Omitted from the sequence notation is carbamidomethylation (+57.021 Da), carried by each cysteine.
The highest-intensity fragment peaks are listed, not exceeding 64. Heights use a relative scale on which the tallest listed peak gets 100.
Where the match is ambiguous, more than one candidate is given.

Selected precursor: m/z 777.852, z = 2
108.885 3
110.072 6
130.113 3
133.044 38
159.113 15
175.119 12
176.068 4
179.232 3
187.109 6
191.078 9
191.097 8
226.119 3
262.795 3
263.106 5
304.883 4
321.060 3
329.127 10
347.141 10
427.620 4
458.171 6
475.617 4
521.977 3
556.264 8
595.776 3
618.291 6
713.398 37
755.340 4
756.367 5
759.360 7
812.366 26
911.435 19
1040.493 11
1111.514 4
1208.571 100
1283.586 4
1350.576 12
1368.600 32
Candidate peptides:
1. SVCPAEVGHAEQDR [near certain, 99%]
Formula: C62H99N21O24S
Monoisotopic mass: 1553.6893 Da
Explained intensity: 75%
Cleavages seen: 9 of 13
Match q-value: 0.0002
Source protein: Fido domain-containing protein (SRIMR7_17745, A0ABY3Z377)
Residues: 212-225
Residues whose order the peaks leave open: S1-V2, A10-D13
Peak assignments: 175.119 -> y1 | 618.291 -> y5 | 755.340 -> y6 | 812.366 -> y7 | 911.435 -> y8 | 1040.493 -> y9 | 1111.514 -> y10 | 556.264 -> y10(2+) | 1208.571 -> y11 | 1368.600 -> y12 | 187.109 -> b2 | 347.141 -> b3 | 595.776 -> y11-18(2+) | 1350.576 -> y12-18 | 329.127 -> b3-18 | 159.113 -> a2 | 458.171 -> CPAE internal | 110.072 -> immonium H | 133.044 -> immonium C(cam)

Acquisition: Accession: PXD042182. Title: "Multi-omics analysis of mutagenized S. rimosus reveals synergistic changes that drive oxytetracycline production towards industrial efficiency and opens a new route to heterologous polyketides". Sample from Streptomyces rimosus subsp. rimosus. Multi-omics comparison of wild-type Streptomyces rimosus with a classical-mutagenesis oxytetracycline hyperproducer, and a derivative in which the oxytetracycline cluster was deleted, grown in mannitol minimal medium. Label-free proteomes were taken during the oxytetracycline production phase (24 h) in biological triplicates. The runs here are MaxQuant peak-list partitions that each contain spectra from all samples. The sample: material: cells. The digestion used trypsin. Acquisition was done on Q Exactive HF. These are deconvoluted peaks, so an ion of higher charge, the precursor included, can appear at its 1+ m/z.